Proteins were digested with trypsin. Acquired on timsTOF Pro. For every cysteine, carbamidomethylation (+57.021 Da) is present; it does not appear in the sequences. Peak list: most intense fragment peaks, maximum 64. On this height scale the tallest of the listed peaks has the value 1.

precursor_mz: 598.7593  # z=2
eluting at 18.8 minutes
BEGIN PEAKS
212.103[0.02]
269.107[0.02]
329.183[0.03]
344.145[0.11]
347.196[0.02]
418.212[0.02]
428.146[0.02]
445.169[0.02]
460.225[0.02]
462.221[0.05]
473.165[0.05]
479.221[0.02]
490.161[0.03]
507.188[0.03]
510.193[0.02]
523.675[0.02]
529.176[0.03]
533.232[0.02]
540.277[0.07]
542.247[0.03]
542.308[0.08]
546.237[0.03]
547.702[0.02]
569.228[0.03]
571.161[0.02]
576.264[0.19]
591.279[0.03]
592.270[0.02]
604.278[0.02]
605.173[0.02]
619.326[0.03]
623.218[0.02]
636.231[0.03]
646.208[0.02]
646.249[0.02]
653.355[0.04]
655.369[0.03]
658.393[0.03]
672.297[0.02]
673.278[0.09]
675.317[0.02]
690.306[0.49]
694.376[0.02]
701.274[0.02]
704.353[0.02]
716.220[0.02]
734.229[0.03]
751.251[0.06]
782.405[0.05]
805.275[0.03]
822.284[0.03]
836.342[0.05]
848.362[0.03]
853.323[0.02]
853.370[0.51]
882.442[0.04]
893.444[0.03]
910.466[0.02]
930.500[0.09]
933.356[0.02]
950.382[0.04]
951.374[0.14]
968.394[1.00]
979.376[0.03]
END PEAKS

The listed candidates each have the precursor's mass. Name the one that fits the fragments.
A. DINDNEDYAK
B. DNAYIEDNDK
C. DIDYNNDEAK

C; DIDYNNDEAK. How many b and y ions does each candidate match? 3 for A, 0 for B and 8 for C.

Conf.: very high
Matched peaks: y3 = 347.20; y4 = 462.22; y5 = 576.26; y6 = 690.31; y7 = 853.37; y8 = 968.39; b3 = 344.15; b8 = 979.38; y3-H2O = 329.18; y6-H2O = 672.30; y6-NH3 = 673.28; y7-NH3 = 836.34; y8-H2O = 950.38; y8-NH3 = 951.37; internal NNDE = 473.17; internal DYNN = 507.19